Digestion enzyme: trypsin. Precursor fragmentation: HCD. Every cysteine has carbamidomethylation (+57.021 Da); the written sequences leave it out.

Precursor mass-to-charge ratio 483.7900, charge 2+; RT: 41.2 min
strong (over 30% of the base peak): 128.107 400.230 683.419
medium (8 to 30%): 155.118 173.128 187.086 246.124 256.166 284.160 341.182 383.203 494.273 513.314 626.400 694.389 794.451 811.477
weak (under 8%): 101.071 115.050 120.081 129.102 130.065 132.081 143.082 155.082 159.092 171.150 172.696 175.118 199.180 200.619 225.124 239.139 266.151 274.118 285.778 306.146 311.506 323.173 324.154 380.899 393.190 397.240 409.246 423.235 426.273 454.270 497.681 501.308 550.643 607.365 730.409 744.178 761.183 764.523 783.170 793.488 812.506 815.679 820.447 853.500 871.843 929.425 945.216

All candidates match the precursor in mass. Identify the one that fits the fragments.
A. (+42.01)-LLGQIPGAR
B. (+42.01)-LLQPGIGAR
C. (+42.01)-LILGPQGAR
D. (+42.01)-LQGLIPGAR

Select D ((+42.01)-LQGLIPGAR).

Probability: 99%
Identified fragments: y(7) = 683.419, a(1) = 128.107, y(4) = 400.230, y(8) = 811.477, y(8)-NH3 = 794.451, y(5) = 513.314, b(3) = 341.182, b(2) = 284.160, y(4)-NH3 = 383.203, y(6) = 626.400, a(2) = 256.166, y(1) = 175.118, b(2)-H2O = 266.151, b(4) = 454.270, b(3)-H2O = 323.173, imm. Q = 101.071, y(4)++ = 200.619, a(4) = 426.273, b(3)-NH3 = 324.154, internal PG = 155.082